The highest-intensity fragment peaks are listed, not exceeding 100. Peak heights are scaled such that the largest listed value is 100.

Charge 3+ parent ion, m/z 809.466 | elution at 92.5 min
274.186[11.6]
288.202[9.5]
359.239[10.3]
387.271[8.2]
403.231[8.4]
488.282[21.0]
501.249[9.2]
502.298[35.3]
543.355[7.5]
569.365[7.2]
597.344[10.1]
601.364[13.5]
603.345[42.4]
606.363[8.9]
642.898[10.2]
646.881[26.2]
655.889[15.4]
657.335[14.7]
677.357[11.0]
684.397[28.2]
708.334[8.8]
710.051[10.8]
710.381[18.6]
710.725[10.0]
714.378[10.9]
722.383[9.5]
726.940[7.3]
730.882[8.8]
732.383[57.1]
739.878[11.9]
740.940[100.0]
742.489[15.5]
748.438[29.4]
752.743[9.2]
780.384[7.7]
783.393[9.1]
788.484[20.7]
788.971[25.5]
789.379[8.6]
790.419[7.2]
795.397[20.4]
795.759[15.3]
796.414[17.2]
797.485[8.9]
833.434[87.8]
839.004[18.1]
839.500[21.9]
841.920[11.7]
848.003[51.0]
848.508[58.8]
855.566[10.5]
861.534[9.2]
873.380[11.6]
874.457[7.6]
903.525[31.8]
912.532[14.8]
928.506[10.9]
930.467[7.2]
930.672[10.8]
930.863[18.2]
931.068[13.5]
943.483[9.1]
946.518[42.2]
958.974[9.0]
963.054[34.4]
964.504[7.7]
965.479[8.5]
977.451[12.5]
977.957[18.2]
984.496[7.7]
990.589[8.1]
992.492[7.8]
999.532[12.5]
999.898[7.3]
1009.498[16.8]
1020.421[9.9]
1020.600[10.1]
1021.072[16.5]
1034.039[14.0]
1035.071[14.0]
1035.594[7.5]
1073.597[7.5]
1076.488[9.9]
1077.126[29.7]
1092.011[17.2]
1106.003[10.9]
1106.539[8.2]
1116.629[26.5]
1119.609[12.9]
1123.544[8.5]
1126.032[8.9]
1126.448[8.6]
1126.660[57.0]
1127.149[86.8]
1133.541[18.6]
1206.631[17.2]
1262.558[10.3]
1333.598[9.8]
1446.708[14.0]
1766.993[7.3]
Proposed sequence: VGSLLVLQGDKTVGIITETDLVR (confidence 99%)
Modified residues: none
Bonds covered: 13 of 22
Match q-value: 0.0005
Observed mass: 2425.376 Da
Fragment matches: 274.186 (y(2)) | 387.271 (y(3)) | 502.298 (y(4)) | 569.365 (b(6)) | 597.344 (b(12)-H2O++) | 603.345 (y(5)) | 606.363 (b(12)++) | 646.881 (b(13)-H2O++) | 655.889 (b(13)++) | 684.397 (b(14)++) | 714.378 (y(6)-H2O) | 732.383 (y(6)) | 740.940 (b(15)++) | 788.484 (b(16)-H2O++) | 788.971 (b(16)-NH3++) | 797.485 (b(16)++) | 833.434 (y(7)) | 839.004 (b(17)-H2O++) | 839.500 (b(17)-NH3++) | 848.003 (b(17)++) | 848.508 (b(17)++ M+1) | 903.525 (b(18)-H2O++) | 912.532 (b(18)++) | 928.506 (y(8)-H2O) | 946.518 (y(8)) | 963.054 (b(19)++) | 1035.594 (y(19)++) | 1116.629 (y(10)) | 1126.660 (b(22)++) | 1127.149 (y(21)-NH3++)

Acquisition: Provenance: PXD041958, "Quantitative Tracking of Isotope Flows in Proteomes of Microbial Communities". The sample: organism: acid mine drainage microbial community; material: biofilm; time: time point 0; setting: laboratory bioreactor, 40 °C, aerobic. Digested with trypsin. These are CID spectra acquired on LTQ Orbitrap Velos.